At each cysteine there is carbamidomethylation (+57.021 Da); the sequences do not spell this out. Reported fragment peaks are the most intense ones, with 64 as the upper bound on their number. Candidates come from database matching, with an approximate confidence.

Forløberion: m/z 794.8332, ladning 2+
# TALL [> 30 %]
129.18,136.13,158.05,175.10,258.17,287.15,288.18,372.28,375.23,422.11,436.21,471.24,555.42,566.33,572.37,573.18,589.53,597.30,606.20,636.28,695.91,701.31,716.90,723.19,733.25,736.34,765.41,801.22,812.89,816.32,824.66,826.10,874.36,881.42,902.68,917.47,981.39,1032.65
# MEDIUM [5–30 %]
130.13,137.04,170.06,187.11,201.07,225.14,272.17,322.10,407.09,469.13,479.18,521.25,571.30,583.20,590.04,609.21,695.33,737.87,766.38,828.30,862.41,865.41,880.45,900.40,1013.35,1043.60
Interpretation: [Gln->pyro-Glu]-QYFGETDETVNM[Oxidation]R
Assignment confidence: 99%
Runners-up: none in contention
Modifications: cyclisation to pyroglutamate on the N-terminus and oxidation on M12 | Calculated mass: 1587.6511 Da | Matched intensity: 17% | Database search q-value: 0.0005 | Protein: Triosephosphate isomerase (tpiA, Q115Y7) | Species: Trichodesmium erythraeum
Marked peaks:
136.13  imm Y
175.10  y1
258.17  b2-NH3
322.10  y2
422.11  b3
436.21  y3
479.18  b4
636.28  y5
765.41  y6
862.41  y7-H2O
880.45  y7
981.39  y8

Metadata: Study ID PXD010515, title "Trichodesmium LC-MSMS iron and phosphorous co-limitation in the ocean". Sample origin: Trichodesmium erythraeum IMS101. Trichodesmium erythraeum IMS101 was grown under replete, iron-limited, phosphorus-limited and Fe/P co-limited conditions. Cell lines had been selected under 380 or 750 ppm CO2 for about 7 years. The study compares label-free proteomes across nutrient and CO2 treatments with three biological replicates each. The protein sample was treated with trypsin for digestion. These spectra were measured on Orbitrap Fusion. Fragments were measured at unit resolution, so match them within 0.5 m/z.